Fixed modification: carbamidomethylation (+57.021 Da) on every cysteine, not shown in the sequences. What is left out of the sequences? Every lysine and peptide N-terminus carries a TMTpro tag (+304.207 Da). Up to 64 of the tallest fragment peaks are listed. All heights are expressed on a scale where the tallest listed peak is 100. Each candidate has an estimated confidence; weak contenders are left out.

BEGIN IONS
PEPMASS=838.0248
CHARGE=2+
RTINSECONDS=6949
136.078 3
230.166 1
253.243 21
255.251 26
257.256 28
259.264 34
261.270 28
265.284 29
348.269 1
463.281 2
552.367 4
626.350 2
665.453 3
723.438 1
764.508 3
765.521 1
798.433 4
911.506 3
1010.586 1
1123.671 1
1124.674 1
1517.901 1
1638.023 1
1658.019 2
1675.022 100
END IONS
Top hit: ASYATIVLTK
Certainty: 90%
Other contenders: -
Modifications: only the fixed ones
Molecular formula: C65[13C]14H133N13[15N]4O21
Calculated monoisotopic mass: 1674.0213 Da
Precursor error: +8.2 ppm
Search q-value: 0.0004
Observed mass: 1674.035 Da
Order not shown by the fragments: A1-S2, A4-T5, T9-K10
Peak annotations: imm Y = 136.078; b2 = 463.281; y2 = 552.367; b3 = 626.350; y3 = 665.453; y4 = 764.508; b5 = 798.433; b6 = 911.506; b7 = 1010.586; b8 = 1123.671; b8 isotope = 1124.674; p = 1675.022

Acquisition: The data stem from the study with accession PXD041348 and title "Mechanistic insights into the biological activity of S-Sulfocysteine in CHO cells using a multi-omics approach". Sample: Cricetulus griseus. Proteins were cut into peptides with trypsin. The mass spectrometer was timsTOF Pro.